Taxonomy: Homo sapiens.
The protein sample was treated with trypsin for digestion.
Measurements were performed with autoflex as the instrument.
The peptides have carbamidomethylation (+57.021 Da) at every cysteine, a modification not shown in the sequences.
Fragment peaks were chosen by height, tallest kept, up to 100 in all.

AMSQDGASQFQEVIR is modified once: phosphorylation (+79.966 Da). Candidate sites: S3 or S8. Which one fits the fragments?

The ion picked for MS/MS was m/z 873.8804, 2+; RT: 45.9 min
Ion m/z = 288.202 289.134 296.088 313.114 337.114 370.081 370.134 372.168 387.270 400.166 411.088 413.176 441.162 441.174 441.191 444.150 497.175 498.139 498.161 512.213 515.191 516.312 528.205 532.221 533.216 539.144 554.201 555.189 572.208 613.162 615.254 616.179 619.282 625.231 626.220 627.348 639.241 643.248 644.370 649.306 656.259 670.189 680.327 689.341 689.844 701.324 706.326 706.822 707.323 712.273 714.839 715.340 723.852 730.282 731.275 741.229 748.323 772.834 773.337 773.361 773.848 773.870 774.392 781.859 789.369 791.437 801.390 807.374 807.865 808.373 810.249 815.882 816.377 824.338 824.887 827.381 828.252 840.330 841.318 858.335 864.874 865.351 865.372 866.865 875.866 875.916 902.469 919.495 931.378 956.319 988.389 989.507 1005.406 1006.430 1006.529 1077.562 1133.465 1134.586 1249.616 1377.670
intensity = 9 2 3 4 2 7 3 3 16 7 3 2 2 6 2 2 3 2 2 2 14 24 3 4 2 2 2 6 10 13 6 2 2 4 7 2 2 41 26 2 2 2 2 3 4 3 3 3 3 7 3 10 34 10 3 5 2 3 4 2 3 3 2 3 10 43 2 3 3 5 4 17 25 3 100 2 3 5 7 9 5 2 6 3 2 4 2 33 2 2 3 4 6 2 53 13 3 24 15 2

The modification must be on S3, not on S8, to fit y8 at 1006.529, y10 at 1134.586 and y11 at 1249.616. The location is S3: AMS(ph)QDGASQFQEVIR.

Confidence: confident, 99%
Peak labels: 288.202 (y2) | 370.081 (b3) | 387.270 (y3) | 400.166 (b4-H3PO4) | 411.088 (internal-S(ph)QD) | 498.139 (b4) | 515.191 (b5-H3PO4) | 516.312 (y4) | 572.208 (b6-H3PO4) | 613.162 (b5) | 627.348 (y5-NH3) | 643.248 (b7-H3PO4) | 644.370 (y5) | 670.189 (b6) | 680.327 (y12-H2O(2+)) | 689.341 (y12(2+)) | 689.844 (y12(2+) isotope) | 723.852 (y13-H3PO4(2+)) | 730.282 (b8-H3PO4) | 741.229 (b7) | 772.834 (y13(2+)) | 773.337 (y13(2+) isotope) | 789.369 (y14-H3PO4(2+)) | 791.437 (y6) | 810.249 (b8-H2O) | 824.887 (precursor-H3PO4(2+)) | 828.252 (b8) | 858.335 (b9-H3PO4) | 864.874 (precursor-H2O(2+)) | 865.372 (precursor-NH3(2+)) | 902.469 (y7-NH3) | 919.495 (y7) | 956.319 (b9) | 989.507 (y8-NH3) | 1005.406 (b10-H3PO4) | 1006.529 (y8) | 1077.562 (y9) | 1133.465 (b11-H3PO4) | 1134.586 (y10) | 1249.616 (y11) | 1377.670 (y12)